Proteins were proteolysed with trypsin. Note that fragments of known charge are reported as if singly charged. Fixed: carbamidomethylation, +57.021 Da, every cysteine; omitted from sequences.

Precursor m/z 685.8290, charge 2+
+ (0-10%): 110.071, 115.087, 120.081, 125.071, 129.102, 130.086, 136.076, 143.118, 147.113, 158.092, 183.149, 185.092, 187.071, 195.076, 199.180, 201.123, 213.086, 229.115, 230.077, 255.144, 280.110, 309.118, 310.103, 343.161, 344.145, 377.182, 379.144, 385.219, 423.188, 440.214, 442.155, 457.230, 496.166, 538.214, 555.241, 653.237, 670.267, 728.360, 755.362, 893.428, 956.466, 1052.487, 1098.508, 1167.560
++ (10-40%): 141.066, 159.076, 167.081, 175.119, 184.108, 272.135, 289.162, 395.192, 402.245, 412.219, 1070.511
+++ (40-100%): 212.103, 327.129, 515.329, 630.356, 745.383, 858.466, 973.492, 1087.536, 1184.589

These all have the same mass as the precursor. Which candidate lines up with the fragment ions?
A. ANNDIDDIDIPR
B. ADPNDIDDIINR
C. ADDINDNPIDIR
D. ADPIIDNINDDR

Answer: B, ADPNDIDDIINR. Matched b and y ions stand at 1 for A, 11 for B, 4 for C and 4 for D.

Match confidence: almost certain, 99%
Marked peaks: 745.383 (y6) | 327.129 (internal DPN) | 1087.536 (y9) | 973.492 (y8) | 212.103 (internal PN) | 515.329 (y4) | 630.356 (y5) | 858.466 (y7) | 1184.589 (y10) | 175.119 (y1) | 402.245 (y3) | 289.162 (y2) | 184.108 (internal PN-CO) | 1070.511 (y9-NH3) | 272.135 (y2-NH3) | 159.076 (a2) | 187.071 (b2) | 440.214 (internal PNDI) | 555.241 (internal PNDID) | 344.145 (internal DID) | 230.077 (internal ND) | 1167.560 (y10-NH3) | 670.267 (internal PNDIDD) | 442.155 (internal DPND) | 385.219 (y3-NH3) | 185.092 (internal DP-CO) | 728.360 (y6-NH3) | 956.466 (y8-NH3) | 158.092 (y1-NH3) | 213.086 (internal DP) | 457.230 (internal IDDI) | 343.161 (internal NDI) | 496.166 (b5-NH3)